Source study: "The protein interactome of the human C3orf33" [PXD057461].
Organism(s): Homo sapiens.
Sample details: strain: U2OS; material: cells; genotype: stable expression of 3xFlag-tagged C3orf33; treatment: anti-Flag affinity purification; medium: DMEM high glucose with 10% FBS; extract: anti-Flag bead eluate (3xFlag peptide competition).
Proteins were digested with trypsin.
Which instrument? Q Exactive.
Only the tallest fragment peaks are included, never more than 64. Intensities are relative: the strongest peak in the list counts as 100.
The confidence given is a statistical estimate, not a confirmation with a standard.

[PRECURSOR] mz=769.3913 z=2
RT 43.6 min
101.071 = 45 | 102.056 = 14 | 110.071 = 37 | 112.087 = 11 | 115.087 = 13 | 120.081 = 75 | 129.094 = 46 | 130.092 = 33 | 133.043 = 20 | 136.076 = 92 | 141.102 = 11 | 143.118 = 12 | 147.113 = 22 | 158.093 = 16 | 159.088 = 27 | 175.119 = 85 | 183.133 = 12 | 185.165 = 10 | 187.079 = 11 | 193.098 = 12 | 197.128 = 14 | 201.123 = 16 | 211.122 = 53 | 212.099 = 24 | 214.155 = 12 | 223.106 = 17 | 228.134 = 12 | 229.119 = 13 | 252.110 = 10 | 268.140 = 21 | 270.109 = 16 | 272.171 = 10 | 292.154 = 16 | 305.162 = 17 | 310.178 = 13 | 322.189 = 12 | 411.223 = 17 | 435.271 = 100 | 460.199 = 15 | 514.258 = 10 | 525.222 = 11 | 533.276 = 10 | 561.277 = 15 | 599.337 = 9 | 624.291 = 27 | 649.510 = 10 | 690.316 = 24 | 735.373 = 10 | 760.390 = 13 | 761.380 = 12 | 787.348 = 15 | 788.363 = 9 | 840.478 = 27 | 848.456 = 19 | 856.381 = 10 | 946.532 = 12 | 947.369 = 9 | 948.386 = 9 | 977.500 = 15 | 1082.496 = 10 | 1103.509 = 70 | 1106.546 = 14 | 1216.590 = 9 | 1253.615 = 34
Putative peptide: (cam)-ARFEELNADLFR
Est. probability: 70%
Not ruled out: none close
Measured neutral mass: 1536.768 Da
Ion assignments: 175.12 [y1]; 322.19 [y2]; 435.27 [y3]; 735.37 [y6]; 848.46 [y7]; 977.50 [y8]; 1106.55 [y9]; 1253.62 [y10]; 561.28 [b4]; 690.32 [b5]; 1103.51 [b9]; 1216.59 [b10]; 158.09 [y1-17]; 305.16 [y2-17]; 533.28 [y4-17]; 268.14 [b2-17]; 101.07 [a1]; 760.39 [precursor-18(2+)]; 201.12 [int DL-28]; 228.13 [int LN]; 229.12 [int DL]; 102.06 [immonium E]; 112.09 [immonium R-17]; 120.08 [immonium F]